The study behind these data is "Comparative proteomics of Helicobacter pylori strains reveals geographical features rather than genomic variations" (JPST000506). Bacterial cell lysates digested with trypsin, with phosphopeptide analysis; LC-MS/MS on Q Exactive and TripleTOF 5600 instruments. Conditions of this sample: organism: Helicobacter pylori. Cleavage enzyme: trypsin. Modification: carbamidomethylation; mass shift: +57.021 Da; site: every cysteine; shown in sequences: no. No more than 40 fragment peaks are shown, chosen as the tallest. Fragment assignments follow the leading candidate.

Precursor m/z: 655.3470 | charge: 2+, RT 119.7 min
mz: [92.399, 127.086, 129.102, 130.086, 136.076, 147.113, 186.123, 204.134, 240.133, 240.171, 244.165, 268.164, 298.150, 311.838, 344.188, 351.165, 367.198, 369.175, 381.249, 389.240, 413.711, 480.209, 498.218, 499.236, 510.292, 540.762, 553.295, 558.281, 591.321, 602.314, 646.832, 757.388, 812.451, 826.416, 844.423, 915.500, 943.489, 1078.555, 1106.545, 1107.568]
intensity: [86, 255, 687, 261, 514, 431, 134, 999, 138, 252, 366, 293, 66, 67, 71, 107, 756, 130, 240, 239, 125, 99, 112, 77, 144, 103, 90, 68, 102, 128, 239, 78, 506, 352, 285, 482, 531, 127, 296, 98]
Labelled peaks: {"204.134": "y2", "367.198": "y3", "129.102": "y1-H2O", "943.489": "b9", "136.076": "immonium Y", "915.500": "a9", "147.113": "y1", "826.416": "b8-H2O", "1106.545": "b10", "844.423": "b8", "130.086": "y1-NH3", "646.832": "p-NH3++", "186.123": "y2-H2O", "1078.555": "a10", "413.711": "b8-H2O++", "553.295": "y5", "757.388": "b7"}
What it could be: {"RNASQSISVYGK": 0.90}
Modified residues: none; Molecular formula: C55H92N18O19; Precursor error: +0.6 ppm; Intensity explained: 63%; Bond coverage: 5 of 11; Measured neutral mass: 1308.679 Da; Residues whose order the peaks leave open: R1-I7